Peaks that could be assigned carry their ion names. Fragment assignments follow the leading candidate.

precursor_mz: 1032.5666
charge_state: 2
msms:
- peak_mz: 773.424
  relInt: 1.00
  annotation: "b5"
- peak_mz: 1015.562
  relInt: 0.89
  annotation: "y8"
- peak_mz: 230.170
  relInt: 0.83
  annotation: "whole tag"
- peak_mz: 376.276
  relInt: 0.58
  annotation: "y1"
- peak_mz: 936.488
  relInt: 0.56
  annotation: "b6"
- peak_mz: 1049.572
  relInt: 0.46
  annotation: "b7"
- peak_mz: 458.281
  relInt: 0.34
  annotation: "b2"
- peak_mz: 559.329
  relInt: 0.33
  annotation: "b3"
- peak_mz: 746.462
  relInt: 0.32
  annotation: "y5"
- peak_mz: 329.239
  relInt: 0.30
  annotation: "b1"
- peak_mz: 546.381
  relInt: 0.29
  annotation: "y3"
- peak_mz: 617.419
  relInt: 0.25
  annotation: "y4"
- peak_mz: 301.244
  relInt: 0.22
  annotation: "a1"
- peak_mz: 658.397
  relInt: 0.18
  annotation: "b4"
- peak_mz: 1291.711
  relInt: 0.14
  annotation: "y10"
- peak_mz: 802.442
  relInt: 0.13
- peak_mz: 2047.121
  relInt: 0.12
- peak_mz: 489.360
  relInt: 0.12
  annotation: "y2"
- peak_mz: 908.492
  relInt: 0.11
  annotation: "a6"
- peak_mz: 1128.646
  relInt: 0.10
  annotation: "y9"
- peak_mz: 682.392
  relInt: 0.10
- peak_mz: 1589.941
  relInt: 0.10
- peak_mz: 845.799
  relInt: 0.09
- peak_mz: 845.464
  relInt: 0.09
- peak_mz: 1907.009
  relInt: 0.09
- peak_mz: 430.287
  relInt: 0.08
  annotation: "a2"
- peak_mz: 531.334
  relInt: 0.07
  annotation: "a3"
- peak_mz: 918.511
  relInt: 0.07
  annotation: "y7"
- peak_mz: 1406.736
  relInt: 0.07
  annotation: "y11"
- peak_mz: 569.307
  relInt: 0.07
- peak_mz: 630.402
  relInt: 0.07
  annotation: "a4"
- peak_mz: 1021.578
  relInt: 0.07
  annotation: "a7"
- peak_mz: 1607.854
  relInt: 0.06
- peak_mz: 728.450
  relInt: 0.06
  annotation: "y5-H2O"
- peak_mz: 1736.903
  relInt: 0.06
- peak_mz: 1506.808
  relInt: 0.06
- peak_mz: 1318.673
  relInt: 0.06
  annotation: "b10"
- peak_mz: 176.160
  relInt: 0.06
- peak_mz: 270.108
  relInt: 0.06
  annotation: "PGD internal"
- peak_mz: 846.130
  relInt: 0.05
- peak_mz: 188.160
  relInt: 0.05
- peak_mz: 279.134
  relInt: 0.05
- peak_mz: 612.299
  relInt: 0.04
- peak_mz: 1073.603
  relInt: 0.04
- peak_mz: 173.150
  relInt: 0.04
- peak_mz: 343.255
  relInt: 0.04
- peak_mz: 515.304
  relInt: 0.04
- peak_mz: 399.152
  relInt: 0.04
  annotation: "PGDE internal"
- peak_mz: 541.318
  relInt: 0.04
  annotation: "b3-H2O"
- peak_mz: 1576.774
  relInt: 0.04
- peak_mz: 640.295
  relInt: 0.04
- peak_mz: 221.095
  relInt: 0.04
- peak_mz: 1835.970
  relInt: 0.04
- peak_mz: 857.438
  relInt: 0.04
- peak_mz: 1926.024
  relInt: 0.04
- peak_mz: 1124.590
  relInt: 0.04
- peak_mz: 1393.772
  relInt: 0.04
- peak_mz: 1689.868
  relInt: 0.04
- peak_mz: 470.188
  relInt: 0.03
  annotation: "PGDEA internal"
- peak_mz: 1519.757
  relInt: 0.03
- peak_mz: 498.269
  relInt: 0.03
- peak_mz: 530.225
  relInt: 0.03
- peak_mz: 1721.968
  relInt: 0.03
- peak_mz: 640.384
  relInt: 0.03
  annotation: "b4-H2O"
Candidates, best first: {"[+229.1629]-VETVDYLPGDEAGIK[+229.1629]": 0.99}
Chemical formula: C87[13C]8H152N18[15N]2O30; Calculated monoisotopic mass: 2063.1192 Da; Error: -0.3 ppm; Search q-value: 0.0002; Precursor neutral mass: 2063.119 Da; Order not fixed by the main ion series: G9-D10

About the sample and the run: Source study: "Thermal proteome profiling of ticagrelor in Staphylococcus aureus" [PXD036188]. Sample origin: Staphylococcus aureus. Experimental condition: tmt mix: ticagrelor doses and temperatures (2D thermal proteome profiling). enzyme=trypsin. Instrument: Q Exactive.